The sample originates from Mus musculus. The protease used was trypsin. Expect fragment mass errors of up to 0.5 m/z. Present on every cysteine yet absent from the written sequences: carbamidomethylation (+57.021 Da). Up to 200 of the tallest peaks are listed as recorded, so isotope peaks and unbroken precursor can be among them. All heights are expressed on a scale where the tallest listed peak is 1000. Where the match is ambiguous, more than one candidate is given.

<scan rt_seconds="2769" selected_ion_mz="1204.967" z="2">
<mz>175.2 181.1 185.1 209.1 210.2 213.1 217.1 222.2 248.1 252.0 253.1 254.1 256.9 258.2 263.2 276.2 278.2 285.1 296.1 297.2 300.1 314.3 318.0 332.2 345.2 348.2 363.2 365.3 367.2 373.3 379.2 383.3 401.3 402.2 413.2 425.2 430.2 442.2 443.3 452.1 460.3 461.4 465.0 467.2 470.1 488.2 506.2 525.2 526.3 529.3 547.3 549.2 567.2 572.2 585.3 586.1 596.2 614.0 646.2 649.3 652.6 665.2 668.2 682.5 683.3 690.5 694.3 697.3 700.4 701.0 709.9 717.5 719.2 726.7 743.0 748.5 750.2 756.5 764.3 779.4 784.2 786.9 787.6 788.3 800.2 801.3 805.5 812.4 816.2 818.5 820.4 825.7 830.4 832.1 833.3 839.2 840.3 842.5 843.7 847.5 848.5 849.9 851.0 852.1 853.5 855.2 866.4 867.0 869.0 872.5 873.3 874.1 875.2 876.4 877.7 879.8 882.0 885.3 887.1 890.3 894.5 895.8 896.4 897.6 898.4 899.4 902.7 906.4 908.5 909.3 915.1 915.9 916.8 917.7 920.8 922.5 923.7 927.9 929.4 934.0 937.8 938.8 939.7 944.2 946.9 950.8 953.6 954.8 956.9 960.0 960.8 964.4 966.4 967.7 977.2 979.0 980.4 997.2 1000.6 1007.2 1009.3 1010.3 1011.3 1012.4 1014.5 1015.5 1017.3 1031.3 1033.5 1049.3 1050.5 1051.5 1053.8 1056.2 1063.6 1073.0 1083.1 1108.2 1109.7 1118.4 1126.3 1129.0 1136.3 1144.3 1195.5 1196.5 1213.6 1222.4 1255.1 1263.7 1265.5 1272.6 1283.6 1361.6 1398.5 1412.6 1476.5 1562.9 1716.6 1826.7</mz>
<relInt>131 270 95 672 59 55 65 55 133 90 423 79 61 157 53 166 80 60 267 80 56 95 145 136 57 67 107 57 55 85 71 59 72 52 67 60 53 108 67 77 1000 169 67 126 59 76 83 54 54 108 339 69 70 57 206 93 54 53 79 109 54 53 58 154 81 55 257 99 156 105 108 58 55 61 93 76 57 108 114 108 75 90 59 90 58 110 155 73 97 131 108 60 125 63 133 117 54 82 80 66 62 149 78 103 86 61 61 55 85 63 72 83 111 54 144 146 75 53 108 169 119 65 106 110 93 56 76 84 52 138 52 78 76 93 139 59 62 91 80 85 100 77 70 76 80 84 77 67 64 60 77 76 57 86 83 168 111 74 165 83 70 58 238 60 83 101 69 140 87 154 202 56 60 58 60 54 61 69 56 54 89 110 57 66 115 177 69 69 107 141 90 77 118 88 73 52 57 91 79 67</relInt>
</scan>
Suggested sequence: HASSSDDFSDFSDDSDFSPSEK, 99%
Modifications: none; Explained intensity: 27%; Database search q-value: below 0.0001; Protein: Zinc finger CCCH domain-containing protein 4 (Zc3h4, Q6ZPZ3); Location: 129-150; Protein's organism: Mus musculus; Observed mass: 2407.919 Da
Assigned peaks: y2 (276.2), y3 (363.2), y4 (460.3), y5 (547.3), y6 (694.3), y8 (896.4), y9 (1011.3), y10 (1126.3), y11 (1213.6), b2 (209.1), b3 (296.1), b6 (585.3), b7 (700.4), b8 (847.5), b10 (1049.3), b12 (1283.6), b13 (1398.5), y3-H2O (345.2), y11-H2O (1195.5), b3-H2O (278.2), b4-H2O (365.3), b6-H2O (567.2), b10-H2O (1031.3), b12-H2O (1265.5), a2 (181.1), a9 (906.4), a5 or y4-H2O (442.2), y4 M+1 (461.4), b6 M+1 (586.1), y9 M+1 (1012.4)